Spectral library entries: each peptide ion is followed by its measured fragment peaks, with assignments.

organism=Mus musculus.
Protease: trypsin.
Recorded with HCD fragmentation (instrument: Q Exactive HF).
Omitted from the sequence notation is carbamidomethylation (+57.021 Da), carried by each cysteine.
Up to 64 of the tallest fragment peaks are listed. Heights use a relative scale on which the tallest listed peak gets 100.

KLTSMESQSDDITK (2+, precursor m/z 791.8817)
1454.677 (11.48) [y13]  1341.579 (34.30) [y12]  1335.618 (8.48) [b12]  1240.542 (17.09) [y11]  1222.515 (20.81) [b11]
1153.512 (8.05) [y10]  1022.474 (12.72) [y9]  893.427 (20.97) [y8]  805.431 (11.35)  782.867 (6.96) [parent-H2O^2]
774.403 (13.38)  773.411 (26.98)  756.382 (20.27)  715.415 (29.34)  712.343 (9.85)
702.327 (11.93)  678.326 (15.27) [y6]  667.286 (8.05)  631.287 (12.15)  614.263 (9.86)
607.307 (41.23)  560.255 (9.72)  499.251 (8.84)  476.273 (11.12) [y4]  467.226 (11.47)
461.197 (9.38)  439.220 (9.41)  429.208 (50.84)  416.198 (8.44)  412.185 (11.02)
401.217 (23.01)  386.166 (15.60)  381.214 (13.91)  376.181 (9.05)  374.170 (8.48)
368.155 (28.38)  361.246 (12.63) [y3]  353.182 (25.62)  345.214 (33.13)  345.162 (9.38)
330.139 (58.79)  325.187 (8.18)  316.115 (9.80)  304.979 (10.84)  294.182 (8.69)
258.145 (8.73)  258.107 (9.58)  248.160 (40.93) [y2]  242.187 (11.48) [b2]  240.097 (16.16)
233.165 (9.72)  230.150 (8.49) [y2-H2O]  227.101 (15.03)  224.177 (7.91) [b2-H2O]  216.097 (59.96)
214.118 (17.86)  197.165 (10.98)  186.123 (16.18)  175.119 (15.60)  147.112 (42.25) [y1]
136.076 (10.43)  130.086 (17.86) [y1-NH3]  129.102 (100.00) [y1-H2O]  120.081 (8.92)
Estimated probability: 99%

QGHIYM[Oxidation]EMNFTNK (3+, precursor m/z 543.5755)
900.397 (19.10)  843.448 (14.26)  836.416 (20.79)  806.398 (14.70)  729.298 (5.37) [b6-NH3]
705.348 (15.03)  650.347 (10.11)  623.315 (16.52) [y5]  613.299 (5.75)  592.268 (15.86)
582.262 (19.01) [b5-NH3]  554.274 (5.47)  536.280 (15.31)  512.250 (11.45)  509.271 (5.46) [y4]
419.204 (15.72) [b4-NH3]  397.676 (5.88)  391.210 (5.02)  390.215 (5.29)  362.202 (12.36) [y3]
356.126 (4.99)  343.161 (11.69)  328.128 (4.95)  323.145 (11.71) [b3]  315.204 (5.41)
306.117 (16.56) [b3-NH3]  305.136 (9.88) [b3-H2O]  304.972 (5.38)  303.176 (26.49)  284.161 (9.20)
279.117 (4.92)  277.085 (4.91)  272.171 (14.44)  262.120 (9.74)  261.156 (15.75) [y2]
251.120 (29.93)  250.118 (12.92)  244.165 (5.38)  242.150 (5.76)  227.175 (15.97)
227.081 (16.22)  226.118 (12.85)  218.149 (14.32)  215.138 (17.80)  214.085 (4.93)
206.098 (9.52)  200.139 (23.51)  199.180 (17.25)  197.128 (14.77)  187.143 (30.47)
187.107 (15.83)  185.164 (9.44)  175.119 (25.73)  173.128 (5.63)  170.060 (46.34)
159.091 (67.33)  147.112 (41.99) [y1]  136.075 (56.30) [immonium Y]  132.081 (18.08)  130.086 (30.35) [y1-NH3]
130.065 (24.84)  129.102 (100.00) [y1-H2O]  129.066 (5.13)  120.081 (56.88) [immonium F]
Estimated probability: 85%
Other contenders: QGHIYMEM[Oxidation]NFTNK (10%)